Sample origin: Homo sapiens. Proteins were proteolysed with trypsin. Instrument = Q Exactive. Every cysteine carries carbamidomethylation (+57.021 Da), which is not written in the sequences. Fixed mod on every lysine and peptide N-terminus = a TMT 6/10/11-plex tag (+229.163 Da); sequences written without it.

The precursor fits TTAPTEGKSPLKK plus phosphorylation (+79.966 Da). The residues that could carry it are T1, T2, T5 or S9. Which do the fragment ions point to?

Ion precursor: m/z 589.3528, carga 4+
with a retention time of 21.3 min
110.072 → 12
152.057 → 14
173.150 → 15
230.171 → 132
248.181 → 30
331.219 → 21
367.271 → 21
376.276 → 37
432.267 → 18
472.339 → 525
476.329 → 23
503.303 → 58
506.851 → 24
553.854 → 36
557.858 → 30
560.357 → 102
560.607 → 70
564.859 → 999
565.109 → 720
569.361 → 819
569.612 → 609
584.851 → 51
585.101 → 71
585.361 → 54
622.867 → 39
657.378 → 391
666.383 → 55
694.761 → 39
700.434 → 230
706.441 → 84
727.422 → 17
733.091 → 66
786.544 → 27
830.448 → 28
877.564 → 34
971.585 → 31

S9 fits b8++ at 622.867 and b6 at 830.448; the alternative, T5, fails to. b3 at 503.303, b8++ at 622.867 and b6 at 830.448: consistent with S9, not with T2. The assignment to S9 agrees with b3 at 503.303, b8++ at 622.867 and b6 at 830.448, while the assignment to T1 does not. Position of the modification: S9. Written out: TTAPTEGKS(ph)PLKK.

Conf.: 0.99
Peaks accounted for:
230.17: intact tag
331.22: b1
367.27: y2++
376.28: y1
432.27: b2
472.34: y4++
503.30: b3
506.85: y5-H3PO4++
564.86: prec-H3PO4++++
565.11: prec-H3PO4++++ iso1
584.85: prec-H2O++++
585.10: prec-NH3++++
622.87: b8++
657.38: b9-H3PO4++
830.45: b6
877.56: y10-H3PO4++